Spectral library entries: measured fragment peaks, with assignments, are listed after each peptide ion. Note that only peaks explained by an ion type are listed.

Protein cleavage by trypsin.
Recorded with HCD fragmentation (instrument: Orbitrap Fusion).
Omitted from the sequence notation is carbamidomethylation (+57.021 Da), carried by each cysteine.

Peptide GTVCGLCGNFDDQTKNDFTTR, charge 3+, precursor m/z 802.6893
159.075	33	b2+
175.118	90	y1+
240.133	100	b3-H2O+
331.141	49	CGL internal
524.280	39	y4+
570.266	29	b6-H2O+
639.308	24	y5+
753.350	38	y6+
829.870	33	y14++
909.884	82	y15++
966.434	24	y16++
994.936	60	y17++
1074.949	25	y18++
1110.550	26	y9+
Match confidence: 99%

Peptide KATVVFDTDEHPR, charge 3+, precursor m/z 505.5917
175.118	32	y1+
183.112	15	b2-NH3+
200.138	18	b2+
205.118	10	y3++
255.144	23	y2-NH3+
260.633	18	y4-H2O++
269.639	9	y4++
272.170	100	y2+
300.191	11	TVV internal
377.676	25	y6++
400.254	26	b4+
409.228	42	y3+
471.327	9	a5+
481.311	12	b5-H2O+
499.321	39	b5+
508.723	16	y8++
538.270	49	y4+
558.256	13	y9++
653.297	39	y5+
754.343	45	y6+
761.414	20	b7+
869.369	55	y7+
977.486	9	b9+
1016.436	53	y8+
1115.503	24	y9+
Match confidence: 99%

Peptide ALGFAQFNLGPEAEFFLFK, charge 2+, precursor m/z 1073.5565
157.132	11	a2+
177.101	9	GF-CO internal
185.127	15	b2+
200.102	10	AQ internal
205.095	8	GF internal
227.101	7	PE internal
228.133	7	NL internal
242.148	27	b3+
276.132	22	QF internal
294.179	18	y2+
298.138	8	PEA internal
347.169	27	FAQ internal
361.221	24	a4+
389.216	13	b4+
407.263	13	y3+
427.179	7	PEAE internal
432.258	9	a5+
460.253	12	b5+
554.330	20	y4+
588.309	8	b6+
701.398	14	y5+
830.442	10	y6+
901.473	13	y7+
962.495	7	b9+
1127.569	38	y9+
1184.590	100	y10+
1297.673	29	y11+
1411.716	31	y12+
1558.784	31	y13+
1669.816	8	y14-NH3+
1686.836	7	y14+
1757.879	7	y15+
1758.880	8	y15+ iso1
Match confidence: 99%